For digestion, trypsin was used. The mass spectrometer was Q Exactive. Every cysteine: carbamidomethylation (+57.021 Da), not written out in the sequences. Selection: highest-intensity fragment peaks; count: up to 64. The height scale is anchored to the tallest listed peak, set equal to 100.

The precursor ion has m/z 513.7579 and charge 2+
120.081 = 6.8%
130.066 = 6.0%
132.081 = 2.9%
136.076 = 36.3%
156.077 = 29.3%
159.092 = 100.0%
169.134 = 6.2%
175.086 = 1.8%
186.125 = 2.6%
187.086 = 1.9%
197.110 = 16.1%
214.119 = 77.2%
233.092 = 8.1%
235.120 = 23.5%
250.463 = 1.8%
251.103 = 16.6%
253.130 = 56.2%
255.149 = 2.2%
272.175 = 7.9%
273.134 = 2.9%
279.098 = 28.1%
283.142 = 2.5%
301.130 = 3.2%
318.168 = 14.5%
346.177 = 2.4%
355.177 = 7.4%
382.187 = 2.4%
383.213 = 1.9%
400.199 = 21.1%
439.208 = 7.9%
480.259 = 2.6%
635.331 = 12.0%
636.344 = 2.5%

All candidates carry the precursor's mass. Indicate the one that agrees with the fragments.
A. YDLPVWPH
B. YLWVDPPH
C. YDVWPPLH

Option: A; peptide: YDLPVWPH. Ion matches (b and y): 6 for A, 2 for B and 2 for C.

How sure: 0.99
Peak annotations: W immonium (159.092), y2 (253.130), Y immonium (136.076), y1 (156.077), b2 (279.098), y2-H2O (235.120), a2 (251.103), y5(2+) (318.168), y5 (635.331), y3 (439.208), PVWP internal (480.259)